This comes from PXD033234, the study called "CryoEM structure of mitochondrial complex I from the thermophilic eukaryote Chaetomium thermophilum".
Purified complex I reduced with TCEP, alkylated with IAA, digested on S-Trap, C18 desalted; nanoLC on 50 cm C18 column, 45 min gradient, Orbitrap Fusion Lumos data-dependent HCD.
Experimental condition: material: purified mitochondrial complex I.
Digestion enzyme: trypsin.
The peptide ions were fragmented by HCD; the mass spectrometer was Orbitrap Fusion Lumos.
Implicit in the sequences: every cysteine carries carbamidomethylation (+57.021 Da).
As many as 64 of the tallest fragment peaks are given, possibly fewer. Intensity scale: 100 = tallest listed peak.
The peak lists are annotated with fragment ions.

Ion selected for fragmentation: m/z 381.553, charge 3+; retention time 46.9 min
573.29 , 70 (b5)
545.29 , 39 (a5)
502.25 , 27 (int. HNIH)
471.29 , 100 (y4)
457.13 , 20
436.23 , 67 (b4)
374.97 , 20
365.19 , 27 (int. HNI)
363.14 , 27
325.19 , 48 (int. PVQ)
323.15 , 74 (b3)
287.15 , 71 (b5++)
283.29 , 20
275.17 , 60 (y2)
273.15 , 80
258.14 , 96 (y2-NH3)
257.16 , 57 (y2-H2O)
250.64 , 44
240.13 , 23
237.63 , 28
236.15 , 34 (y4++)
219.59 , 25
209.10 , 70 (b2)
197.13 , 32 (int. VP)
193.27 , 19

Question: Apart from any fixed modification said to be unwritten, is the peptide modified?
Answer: No, none.

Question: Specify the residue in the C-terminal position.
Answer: Residue: lysine (K).

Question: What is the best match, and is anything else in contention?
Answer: AHNIHVPVQK
Probability correct: 99%
Alternative assignments: n/a